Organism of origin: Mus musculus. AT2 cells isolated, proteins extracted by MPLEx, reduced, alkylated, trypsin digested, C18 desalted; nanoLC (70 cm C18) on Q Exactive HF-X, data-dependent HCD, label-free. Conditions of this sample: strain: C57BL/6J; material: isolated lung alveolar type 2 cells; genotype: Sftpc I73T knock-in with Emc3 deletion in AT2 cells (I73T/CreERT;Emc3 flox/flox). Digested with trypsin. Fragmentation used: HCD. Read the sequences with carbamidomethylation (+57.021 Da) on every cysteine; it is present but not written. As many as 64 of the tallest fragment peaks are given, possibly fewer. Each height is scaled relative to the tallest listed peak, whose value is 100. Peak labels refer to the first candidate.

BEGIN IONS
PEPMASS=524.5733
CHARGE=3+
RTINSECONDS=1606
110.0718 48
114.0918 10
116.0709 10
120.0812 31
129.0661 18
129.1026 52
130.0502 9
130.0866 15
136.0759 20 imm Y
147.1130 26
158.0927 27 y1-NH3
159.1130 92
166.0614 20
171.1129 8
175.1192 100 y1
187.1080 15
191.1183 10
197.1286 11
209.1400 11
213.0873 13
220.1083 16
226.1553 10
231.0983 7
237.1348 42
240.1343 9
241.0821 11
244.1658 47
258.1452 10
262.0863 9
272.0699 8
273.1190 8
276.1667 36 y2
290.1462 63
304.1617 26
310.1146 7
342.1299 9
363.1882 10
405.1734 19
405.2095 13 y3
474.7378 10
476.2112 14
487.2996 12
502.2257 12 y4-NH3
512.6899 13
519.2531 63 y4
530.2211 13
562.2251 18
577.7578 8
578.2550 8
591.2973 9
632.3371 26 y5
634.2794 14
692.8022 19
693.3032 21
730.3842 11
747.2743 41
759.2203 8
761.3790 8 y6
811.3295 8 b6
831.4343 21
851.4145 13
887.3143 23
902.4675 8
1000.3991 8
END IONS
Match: KNM(ox)YEEEINETR (prob. 99%)
Modified residues: oxidation on M3
Calculated mass: 1570.6933 Da
Error: +3.0 ppm
Bond coverage: 6 of 11
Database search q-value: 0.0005
Protein match: Lamin-B1 (Lmnb1, P14733)
Protein positions: 210-221
Neutral mass: 1570.698 Da
Residues whose order the peaks leave open: K1-E6